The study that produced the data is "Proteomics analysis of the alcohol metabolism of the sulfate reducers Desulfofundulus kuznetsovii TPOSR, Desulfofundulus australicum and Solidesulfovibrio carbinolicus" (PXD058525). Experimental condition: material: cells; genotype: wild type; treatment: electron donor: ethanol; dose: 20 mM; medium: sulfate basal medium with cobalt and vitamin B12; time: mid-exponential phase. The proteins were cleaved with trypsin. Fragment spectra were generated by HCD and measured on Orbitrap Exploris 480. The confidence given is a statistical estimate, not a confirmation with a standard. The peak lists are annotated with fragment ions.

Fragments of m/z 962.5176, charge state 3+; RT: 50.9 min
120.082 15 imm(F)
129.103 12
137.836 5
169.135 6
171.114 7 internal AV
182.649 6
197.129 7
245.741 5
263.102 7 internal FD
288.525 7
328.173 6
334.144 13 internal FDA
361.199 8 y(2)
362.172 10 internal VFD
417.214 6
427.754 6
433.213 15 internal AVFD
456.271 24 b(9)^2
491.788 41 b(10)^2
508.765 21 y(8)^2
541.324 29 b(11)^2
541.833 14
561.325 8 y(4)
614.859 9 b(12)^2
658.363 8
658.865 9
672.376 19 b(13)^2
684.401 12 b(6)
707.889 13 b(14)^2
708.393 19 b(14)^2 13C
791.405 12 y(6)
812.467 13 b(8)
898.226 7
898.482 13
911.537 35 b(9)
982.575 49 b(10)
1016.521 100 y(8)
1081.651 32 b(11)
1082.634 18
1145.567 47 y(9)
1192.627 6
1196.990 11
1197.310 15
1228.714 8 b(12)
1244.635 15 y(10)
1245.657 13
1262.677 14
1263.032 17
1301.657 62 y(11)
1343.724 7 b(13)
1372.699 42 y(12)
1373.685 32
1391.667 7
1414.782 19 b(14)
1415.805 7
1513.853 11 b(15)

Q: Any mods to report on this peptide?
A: The answer is no.

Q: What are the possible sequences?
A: SLRVLDGAVAVFDAVAGVEPQTETVWR
Estimated probability: 0.99
Also possible: none close

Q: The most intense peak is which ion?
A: m/z 1016.521: y(8), the last 8 residues (PQTETVWR), charge 1+.

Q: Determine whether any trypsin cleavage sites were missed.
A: Count: 1. Location: after R3.